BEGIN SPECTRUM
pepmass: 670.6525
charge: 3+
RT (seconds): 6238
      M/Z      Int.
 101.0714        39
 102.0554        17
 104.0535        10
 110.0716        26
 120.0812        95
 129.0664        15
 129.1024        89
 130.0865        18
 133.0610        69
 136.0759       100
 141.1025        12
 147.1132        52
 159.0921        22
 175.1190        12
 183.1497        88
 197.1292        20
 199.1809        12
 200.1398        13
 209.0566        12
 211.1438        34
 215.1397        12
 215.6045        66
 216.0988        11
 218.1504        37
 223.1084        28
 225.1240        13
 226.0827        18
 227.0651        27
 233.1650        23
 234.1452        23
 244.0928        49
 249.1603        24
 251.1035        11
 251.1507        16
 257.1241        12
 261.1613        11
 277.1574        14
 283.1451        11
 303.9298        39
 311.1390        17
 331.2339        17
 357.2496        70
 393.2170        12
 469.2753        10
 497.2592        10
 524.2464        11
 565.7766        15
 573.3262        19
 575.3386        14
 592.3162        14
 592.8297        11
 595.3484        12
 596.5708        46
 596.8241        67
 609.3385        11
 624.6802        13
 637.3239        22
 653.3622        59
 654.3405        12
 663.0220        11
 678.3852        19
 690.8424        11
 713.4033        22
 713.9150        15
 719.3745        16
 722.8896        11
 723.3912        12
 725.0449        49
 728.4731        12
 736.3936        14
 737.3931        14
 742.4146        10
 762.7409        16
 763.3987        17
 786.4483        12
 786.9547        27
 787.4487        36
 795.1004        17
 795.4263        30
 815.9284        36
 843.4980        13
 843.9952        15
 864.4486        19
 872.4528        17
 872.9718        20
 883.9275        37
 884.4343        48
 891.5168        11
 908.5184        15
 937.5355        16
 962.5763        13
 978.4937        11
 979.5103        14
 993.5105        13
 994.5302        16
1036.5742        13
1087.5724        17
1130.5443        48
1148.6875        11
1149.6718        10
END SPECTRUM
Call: DQGETVHLPC[Carbamidomethyl]MFTFISK
Probability correct: 90%
Modified residues: carbamidomethylation on C10 | Intensity explained: 27% | Protein match: CAR-like soluble protein (Gm1123, Q1RME4) | Protein's organism: Mus musculus | Residues the ladder does not order: D1-Q2, G3-V6, H7-L8, P9-M11, T13-I15
Matched peaks: 120.0812: immonium F | 129.1024: y1-18 | 147.1132: y1 | 244.0928: b2 | 884.4343: y15(2+)+i | 1130.5443: y9 | 101.0714: immonium Q | 883.9275: y15(2+) | 227.0651: b2-17 | 110.0716: immonium H | 234.1452: y2 | 130.0865: y1-17 | 226.0827: b2-18 | 102.0554: immonium E | 565.7766: y9(2+) | 595.3484: y5 | 690.8424: y11(2+) | 216.0988: a2 | 104.0535: immonium M | 742.4146: y6

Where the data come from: Species: Mus musculus. Conditions of this sample: genotype: wild type; health: healthy. The protease used was trypsin. Peptides were fragmented with HCD and the spectra were recorded on Q Exactive HF-X.